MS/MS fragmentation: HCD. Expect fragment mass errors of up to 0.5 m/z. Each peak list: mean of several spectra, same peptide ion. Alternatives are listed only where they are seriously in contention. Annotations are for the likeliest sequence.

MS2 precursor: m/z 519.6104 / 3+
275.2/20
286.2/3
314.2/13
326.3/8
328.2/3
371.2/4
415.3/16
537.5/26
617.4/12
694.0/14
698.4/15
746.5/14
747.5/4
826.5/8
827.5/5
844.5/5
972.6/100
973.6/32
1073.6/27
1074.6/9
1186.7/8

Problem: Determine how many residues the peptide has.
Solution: Number of residues: 15.

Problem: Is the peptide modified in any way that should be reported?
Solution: Negative.

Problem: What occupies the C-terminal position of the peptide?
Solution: K = lysine.

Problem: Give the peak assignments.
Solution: 275.2: y2; 617.4: y6; 746.5: y7; 972.6: y9; 1073.6: y10; 537.5: y10^2+; 1186.7: y11; 694.0: y13^2+; 371.2: b4; 747.5: y7 isotope; 973.6: y9 isotope; 1074.6: y10 isotope

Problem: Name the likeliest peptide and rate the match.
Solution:
1) AVAEITPEEAVGDKK: high

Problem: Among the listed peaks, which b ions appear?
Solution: b4.